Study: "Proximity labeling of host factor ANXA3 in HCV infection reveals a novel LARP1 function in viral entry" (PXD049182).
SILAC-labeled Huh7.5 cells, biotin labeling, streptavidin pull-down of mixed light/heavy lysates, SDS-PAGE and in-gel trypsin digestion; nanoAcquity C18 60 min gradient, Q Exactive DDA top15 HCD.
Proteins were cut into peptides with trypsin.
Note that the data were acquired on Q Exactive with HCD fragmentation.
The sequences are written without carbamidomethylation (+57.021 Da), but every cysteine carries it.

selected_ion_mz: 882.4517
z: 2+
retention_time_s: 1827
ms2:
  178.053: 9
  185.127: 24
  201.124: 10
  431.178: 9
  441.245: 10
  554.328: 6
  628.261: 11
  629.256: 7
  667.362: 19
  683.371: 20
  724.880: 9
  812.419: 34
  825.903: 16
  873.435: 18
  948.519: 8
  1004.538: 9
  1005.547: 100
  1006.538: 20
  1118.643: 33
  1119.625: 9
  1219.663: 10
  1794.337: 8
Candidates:
- LSDDNTIGK[+8.0142]EEIQQR[+10.0083] (high)
PTMs: a heavy SILAC label on K9 and a heavy SILAC label on R15 | Molecular formula: C59[13C]12H120N16[15N]6O29 | Monoisotopic mass: 1762.8816 Da | Precursor mass error: +4.1 ppm | Share of listed intensity explained: 84% | Backbone bonds with an ion: 13 of 14 | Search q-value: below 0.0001 | Measured neutral mass: 1762.889 Da | Stretches of unproven order: none
Interpreted peaks: 185.127: y1, 441.245: y3, 554.328: y4, 683.371: y5, 812.419: y6, 948.519: y7, 1005.547: y8, 1118.643: y9, 1219.663: y10, 667.362: y11 2+, 724.880: y12 2+, 825.903: y14 2+, 201.124: b2, 431.178: b4, 628.261: b6-H2O, 873.435: p-H2O 2+